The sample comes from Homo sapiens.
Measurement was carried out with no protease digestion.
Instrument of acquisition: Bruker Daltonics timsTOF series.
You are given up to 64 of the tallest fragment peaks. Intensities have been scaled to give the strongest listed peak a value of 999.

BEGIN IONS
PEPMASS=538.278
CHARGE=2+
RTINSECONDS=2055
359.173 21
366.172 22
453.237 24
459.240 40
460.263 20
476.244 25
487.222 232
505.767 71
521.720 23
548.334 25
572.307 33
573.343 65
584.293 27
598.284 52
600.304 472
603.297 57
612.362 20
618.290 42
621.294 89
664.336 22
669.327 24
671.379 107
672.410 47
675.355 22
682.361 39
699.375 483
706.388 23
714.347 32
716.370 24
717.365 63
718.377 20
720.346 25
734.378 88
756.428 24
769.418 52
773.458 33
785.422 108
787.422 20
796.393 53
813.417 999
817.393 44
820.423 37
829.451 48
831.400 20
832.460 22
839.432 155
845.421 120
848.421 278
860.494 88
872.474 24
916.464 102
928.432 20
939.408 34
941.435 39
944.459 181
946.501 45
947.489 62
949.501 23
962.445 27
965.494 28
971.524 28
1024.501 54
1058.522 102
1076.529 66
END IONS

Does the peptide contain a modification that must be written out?
None to report.

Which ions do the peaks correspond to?
359.173 (y(3)-H2O), 476.244 (y(4)), 487.222 (b(4)), 572.307 (y(5)-NH3), 600.304 (b(5)), 671.379 (a(6)), 699.375 (b(6)), 785.422 (a(7)), 796.393 (b(7)-NH3), 813.417 (b(7)), 916.464 (a(8)), 944.459 (b(8))

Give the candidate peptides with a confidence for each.
TRNDIVNML
Probability: 0.99
Not ruled out: nothing close